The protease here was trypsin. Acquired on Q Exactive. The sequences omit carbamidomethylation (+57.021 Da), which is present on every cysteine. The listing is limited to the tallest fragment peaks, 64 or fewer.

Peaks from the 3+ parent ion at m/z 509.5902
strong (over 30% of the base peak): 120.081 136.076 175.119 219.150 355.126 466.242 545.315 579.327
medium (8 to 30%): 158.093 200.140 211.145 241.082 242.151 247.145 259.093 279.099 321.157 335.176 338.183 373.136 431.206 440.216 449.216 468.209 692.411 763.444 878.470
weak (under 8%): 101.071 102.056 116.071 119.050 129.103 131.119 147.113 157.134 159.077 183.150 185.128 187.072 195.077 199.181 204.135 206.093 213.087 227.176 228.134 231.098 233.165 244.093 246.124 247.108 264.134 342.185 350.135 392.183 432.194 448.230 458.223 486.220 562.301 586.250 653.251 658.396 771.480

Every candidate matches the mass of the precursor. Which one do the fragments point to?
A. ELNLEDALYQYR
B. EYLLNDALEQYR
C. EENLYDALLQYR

Which one? C, EENLYDALLQYR.

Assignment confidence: 99%
Fragment annotation: 175.119: y1 +R, 338.183: y2 +Y, 466.242: y3 +Q, 579.327: y4 +L, 692.411: y5 +L, 763.444: y6 +A, 878.470: y7 +D, 259.093: b2 +EE, 373.136: b3 +N, 486.220: b4 +L, 158.093: y1-17, 321.157: y2-17, 448.230: y3-18, 449.216: y3-17, 562.301: y4-17, 241.082: b2-18, 355.126: b3-18, 468.209: b4-18, 102.056: a1, 231.098: a2, 458.223: a4, 157.134: internal-AL-28, 159.077: internal-DA-28, 185.128: internal-AL, 187.072: internal-DA, 199.181: internal-LL-28, 200.140: internal-NL-28, 227.176: internal-LL, 228.134: internal-NL, 242.151: internal-LQ, 244.093: internal-EN, 279.099: internal-YD, 350.135: internal-YDA, 392.183: internal-LYD, 101.071: imm. Q, 136.076: imm. Y